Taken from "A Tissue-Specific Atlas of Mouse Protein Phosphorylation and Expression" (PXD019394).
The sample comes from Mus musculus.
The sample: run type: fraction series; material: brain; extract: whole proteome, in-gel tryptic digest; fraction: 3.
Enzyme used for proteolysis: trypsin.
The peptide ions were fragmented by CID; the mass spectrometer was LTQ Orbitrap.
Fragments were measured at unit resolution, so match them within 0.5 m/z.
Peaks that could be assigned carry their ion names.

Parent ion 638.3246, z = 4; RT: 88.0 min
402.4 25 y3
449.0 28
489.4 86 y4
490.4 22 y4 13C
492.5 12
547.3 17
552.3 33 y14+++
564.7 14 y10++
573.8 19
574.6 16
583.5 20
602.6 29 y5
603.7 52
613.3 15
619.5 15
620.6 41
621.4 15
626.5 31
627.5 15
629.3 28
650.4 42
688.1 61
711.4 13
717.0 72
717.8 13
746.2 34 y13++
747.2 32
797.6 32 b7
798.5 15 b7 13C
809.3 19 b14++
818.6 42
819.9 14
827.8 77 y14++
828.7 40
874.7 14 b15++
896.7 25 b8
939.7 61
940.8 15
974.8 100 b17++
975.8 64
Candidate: TPQDLEIVYSYLHGMEALSNLR as its M+1 isotope, 80%; else something unlisted, 20%
Observed mass: 2549.269 Da (M+1 peak)